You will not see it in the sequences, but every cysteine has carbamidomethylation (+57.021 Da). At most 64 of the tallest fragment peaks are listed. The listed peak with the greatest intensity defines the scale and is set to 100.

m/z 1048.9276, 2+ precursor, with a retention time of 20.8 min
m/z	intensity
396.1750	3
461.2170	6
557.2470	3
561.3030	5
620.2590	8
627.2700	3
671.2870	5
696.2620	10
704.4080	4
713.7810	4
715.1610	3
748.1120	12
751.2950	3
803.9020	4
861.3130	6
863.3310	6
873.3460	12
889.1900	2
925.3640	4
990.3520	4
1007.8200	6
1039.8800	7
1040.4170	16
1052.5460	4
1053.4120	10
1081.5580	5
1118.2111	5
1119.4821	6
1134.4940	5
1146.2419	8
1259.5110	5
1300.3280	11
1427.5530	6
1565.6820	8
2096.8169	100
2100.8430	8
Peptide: MVYYNSDGNQSSMCGNGGR
Est. probability: 0.90
Modifications: only the fixed ones
Precursor mass error: +12.4 ppm
Backbone bonds with an ion: 8 of 18
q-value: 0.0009
Organism: Flavobacterium johnsoniae
Observed mass: 2095.841 Da
Identified fragments: b4 557.2470, y6 620.2590, b5 671.2870, y14++ 713.7810, y7 751.2950, b7 873.3460, y9 925.3640, precursor-NH3++ 1040.4170, y10 1053.4120, b11 1259.5110, precursor 2096.8169

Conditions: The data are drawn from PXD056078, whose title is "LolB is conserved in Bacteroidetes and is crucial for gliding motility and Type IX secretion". Species: Flavobacterium johnsoniae. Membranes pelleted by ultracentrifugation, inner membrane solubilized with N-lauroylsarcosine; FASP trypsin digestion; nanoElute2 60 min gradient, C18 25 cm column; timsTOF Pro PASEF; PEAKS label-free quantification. Protein cleavage by trypsin. Mass spectrometer used: timsTOF Pro.